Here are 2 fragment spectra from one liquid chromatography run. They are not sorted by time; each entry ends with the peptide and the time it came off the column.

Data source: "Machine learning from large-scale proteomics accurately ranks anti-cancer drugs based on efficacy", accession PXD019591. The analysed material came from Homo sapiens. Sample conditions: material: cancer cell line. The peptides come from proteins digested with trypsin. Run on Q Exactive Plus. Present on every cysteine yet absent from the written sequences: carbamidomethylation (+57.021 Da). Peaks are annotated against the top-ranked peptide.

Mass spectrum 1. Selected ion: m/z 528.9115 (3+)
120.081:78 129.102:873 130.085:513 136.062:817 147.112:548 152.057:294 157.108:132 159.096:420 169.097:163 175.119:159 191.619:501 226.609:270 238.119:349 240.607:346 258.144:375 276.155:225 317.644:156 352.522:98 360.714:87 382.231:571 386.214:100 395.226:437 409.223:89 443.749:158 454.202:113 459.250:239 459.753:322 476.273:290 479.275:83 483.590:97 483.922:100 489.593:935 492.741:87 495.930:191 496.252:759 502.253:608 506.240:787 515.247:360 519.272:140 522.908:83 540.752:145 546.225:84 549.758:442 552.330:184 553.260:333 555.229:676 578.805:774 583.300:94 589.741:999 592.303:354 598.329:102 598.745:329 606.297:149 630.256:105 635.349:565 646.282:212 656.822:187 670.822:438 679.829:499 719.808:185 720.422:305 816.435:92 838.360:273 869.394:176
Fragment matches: 147.112 is y1 | 276.155 is y2 | 476.273 is y4 | 838.360 is y7 | 553.260 is y10++ | 157.108 is b2++ | 240.607 is b3++ | 317.644 is b5++ | 454.202 is b7++ | 555.229 is b9++ | 598.745 is b10++ | 719.808 is b12++ | 129.102 is y1-H2O | 130.085 is y1-NH3 | 258.144 is y2-H2O | 382.231 is b3-H3PO4 | 191.619 is b3-H3PO4++ | 506.240 is b9-H3PO4++ | 546.225 is b9-H2O++ | 549.758 is b10-H3PO4++ | 589.741 is b10-H2O++ | 606.297 is b11-H3PO4++ | 646.282 is b11-H2O++ | 670.822 is b12-H3PO4++ | 496.252 is prec-H3PO4+++ | 522.908 is prec-H2O+++ | 630.256 is PGLCSD internal
Peptide matches:
1) RRS[+79.9663]PGLCSDSLEK (99%)
Eluted at 29.3 min

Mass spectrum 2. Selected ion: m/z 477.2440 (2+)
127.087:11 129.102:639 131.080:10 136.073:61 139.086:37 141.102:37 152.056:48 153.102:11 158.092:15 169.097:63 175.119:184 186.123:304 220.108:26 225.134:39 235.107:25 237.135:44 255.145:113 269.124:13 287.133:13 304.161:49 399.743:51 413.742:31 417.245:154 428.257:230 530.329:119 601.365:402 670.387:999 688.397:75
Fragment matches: 175.119 is y1 | 304.161 is y2 | 417.245 is y3 | 530.329 is y4 | 601.365 is y5 | 186.123 is b2 | 269.124 is b5++ | 158.092 is y1-NH3 | 287.133 is y2-NH3 | 670.387 is y6-H3PO4 | 399.743 is y7-H3PO4++ | 169.097 is b2-NH3 | 255.145 is b3-H3PO4 | 428.257 is prec-H3PO4++
Peptide matches:
1) GKS[+79.9663]ALLER (99%)
Eluted at 30.3 min